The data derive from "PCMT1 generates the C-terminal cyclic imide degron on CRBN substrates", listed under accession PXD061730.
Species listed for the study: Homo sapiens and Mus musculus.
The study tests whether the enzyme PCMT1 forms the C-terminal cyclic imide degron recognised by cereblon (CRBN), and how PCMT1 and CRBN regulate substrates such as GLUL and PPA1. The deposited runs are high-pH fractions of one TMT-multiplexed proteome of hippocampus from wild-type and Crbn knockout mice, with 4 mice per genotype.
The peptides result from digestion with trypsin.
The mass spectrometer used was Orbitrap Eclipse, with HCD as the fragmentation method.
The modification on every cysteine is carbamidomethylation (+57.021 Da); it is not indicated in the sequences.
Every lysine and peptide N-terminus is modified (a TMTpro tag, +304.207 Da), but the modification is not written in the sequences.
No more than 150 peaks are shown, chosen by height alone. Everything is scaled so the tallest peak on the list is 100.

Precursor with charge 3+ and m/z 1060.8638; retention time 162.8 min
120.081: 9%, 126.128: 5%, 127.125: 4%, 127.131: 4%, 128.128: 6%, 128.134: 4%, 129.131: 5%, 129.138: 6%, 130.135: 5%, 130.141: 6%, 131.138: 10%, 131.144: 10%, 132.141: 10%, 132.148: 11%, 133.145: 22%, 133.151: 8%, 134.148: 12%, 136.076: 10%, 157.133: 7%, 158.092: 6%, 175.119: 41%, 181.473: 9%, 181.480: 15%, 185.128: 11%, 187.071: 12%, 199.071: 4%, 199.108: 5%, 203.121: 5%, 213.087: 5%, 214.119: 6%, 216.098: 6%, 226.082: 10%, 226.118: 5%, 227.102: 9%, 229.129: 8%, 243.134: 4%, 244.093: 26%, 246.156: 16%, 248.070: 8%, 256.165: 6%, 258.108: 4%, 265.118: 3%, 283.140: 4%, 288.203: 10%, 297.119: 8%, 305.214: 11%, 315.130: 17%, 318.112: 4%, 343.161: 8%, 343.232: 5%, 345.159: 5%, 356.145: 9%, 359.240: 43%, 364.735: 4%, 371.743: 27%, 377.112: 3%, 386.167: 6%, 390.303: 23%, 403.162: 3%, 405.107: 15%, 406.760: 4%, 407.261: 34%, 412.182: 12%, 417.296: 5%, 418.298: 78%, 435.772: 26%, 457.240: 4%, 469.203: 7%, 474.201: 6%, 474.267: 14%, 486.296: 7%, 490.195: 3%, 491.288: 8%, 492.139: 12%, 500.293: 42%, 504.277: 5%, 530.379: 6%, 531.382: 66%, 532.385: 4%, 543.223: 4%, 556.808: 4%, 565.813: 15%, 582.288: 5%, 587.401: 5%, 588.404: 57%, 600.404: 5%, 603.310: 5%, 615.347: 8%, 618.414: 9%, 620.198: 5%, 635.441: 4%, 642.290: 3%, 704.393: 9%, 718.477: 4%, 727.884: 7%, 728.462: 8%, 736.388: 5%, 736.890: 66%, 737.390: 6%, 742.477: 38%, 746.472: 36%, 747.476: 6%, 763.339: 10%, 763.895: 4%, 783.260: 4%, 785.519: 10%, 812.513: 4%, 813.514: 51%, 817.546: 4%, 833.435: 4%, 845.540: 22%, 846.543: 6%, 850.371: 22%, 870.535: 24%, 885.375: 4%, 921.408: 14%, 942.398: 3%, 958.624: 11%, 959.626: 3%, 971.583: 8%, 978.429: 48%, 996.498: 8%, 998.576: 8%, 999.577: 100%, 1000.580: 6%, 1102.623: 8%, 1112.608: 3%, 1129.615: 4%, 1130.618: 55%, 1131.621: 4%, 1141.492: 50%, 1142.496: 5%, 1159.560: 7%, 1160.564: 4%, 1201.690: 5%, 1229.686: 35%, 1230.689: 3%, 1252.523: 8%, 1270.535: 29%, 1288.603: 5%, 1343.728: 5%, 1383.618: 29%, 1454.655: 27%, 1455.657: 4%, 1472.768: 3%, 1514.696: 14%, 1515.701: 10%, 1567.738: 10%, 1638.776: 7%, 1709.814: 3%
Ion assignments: 175.119 [y1], 288.203 [y2], 504.277 [y4], 704.393 [y6], 833.435 [y7], 996.498 [y8], 1159.560 [y9], 1288.603 [y10], 1514.696 [y12], 418.298 [b1], 531.382 [b2], 618.414 [b3], 746.472 [b4], 845.540 [b5], 958.624 [b6], 158.092 [y1-NH3], 600.404 [b3-H2O], 728.462 [b4-H2O], 390.303 [a1], 718.477 [a4], 817.546 [a5], 356.145 [internal PEE], 120.081 [imm F], 136.076 [imm Y], 305.214 [intact tag], 126.128 [tag reporter], 127.125 [tag reporter], 127.131 [tag reporter], 128.128 [tag reporter], 128.134 [tag reporter], 129.131 [tag reporter], 129.138 [tag reporter], 130.135 [tag reporter], 130.141 [tag reporter], 131.138 [tag reporter], 131.144 [tag reporter], 132.141 [tag reporter], 132.148 [tag reporter], 133.145 [tag reporter], 133.151 [tag reporter], 134.148 [tag reporter], 532.385 [b2 M+1], 747.476 [b4 M+1], 846.543 [b5 M+1], 959.626 [b6 M+1], 1160.564 [y9 M+1], 1515.701 [y12 M+1]
What it could be:
- ILSQVLFTETDDPEEYYESLSELR: confident, 99%
Formula: C136[13C]7H219N29[15N]2O50
Monoisotopic mass: 3179.5723 Da
Precursor error: -0.8 ppm
Observed mass: 3179.570 Da
Order not fixed by the main ion series: F7-D12, P13-E14, S19-L20, S21-E22